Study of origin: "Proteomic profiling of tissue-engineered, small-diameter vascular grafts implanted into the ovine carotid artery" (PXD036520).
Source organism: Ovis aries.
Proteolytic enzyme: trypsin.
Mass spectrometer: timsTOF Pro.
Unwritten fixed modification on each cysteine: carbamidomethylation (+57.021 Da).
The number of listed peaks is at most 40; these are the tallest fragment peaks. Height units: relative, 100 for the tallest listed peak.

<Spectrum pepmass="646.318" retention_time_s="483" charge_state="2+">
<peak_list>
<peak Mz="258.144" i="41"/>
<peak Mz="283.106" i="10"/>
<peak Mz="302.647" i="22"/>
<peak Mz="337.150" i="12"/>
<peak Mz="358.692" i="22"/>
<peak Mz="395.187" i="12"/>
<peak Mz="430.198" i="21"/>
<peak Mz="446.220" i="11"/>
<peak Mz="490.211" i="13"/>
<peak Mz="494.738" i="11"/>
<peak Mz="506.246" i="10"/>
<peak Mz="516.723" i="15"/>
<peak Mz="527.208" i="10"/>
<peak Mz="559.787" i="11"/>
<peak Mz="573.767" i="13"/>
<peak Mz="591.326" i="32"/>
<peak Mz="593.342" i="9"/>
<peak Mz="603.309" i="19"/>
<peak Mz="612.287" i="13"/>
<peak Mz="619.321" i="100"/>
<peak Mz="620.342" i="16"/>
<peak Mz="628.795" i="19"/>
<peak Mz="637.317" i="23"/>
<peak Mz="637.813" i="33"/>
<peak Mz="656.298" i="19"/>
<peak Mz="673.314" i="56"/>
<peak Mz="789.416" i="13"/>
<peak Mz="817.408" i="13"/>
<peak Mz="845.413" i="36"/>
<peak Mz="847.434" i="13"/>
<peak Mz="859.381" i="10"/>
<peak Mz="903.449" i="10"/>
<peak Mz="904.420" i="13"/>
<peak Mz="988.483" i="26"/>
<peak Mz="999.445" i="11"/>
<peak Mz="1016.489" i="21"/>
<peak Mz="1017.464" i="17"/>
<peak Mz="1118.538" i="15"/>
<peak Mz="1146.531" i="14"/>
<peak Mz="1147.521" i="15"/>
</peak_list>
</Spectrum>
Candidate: GYREIPEGNEK (prob. 99%)
Mods: none; Explained intensity: 58%; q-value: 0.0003
Ion assignments: y2-H2O (258.144), b6^2+ (358.692), y4-NH3 (430.198), b4 (506.246), internal PEGNE (527.208), a5 (591.326), b5 (619.321), prec-H2O^2+ (637.317), prec-NH3^2+ (637.813), y6-NH3 (656.298), y6 (673.314), b7 (845.413), a9 (988.483), b9-NH3 (999.445), b9 (1016.489)